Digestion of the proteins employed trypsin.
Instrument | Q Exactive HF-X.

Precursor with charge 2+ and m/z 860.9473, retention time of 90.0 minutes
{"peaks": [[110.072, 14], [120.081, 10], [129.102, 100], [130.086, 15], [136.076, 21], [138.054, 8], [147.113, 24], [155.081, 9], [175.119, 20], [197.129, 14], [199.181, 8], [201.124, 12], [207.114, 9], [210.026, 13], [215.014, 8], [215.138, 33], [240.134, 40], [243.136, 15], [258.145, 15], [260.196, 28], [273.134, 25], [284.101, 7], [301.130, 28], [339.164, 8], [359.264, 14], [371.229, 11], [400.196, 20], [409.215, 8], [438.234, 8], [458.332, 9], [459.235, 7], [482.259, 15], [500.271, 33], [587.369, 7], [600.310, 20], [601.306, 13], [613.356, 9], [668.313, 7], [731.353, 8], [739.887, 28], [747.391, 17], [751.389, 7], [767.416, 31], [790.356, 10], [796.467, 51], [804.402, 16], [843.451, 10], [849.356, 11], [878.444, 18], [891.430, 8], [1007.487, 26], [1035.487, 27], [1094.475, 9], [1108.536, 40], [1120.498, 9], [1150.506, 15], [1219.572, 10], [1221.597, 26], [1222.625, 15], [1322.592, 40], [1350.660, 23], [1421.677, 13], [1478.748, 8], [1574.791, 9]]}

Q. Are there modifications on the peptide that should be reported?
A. Yes, specifically carbamidomethylation on C9.

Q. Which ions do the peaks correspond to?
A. 147.113 = y1 +K; 260.196 = y2 +I; 359.264 = y3 +V; 458.332 = y4 +V; 587.369 = y5 +E; 878.444 = y7 +MC(+57.02); 1007.487 = y8 +E; 1108.536 = y9 +T; 1350.660 = y11 +EL; 1478.748 = y12 +K; 739.887 = y12^2+; 804.402 = y13^2+ +E; 243.136 = b2 +IE; 371.229 = b3 +K; 500.271 = b4 +E; 613.356 = b5 +L; 843.451 = b7 +TE; 731.353 = b12^2+; 1574.791 = b13 +I; 129.102 = y1-18; 130.086 = y1-17; 482.259 = b4-18; 215.138 = a2

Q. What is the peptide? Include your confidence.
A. IEKELTEMC(+57.02)EVVIK - 99%

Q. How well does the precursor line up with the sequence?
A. The m/z should be 860.9466 in theory, so the error is +0.8 ppm.

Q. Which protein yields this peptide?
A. 14-3-3 domain-containing protein (DPMN_062437, A0A9D4C8W1, Dreissena polymorpha), residues 87 to 100.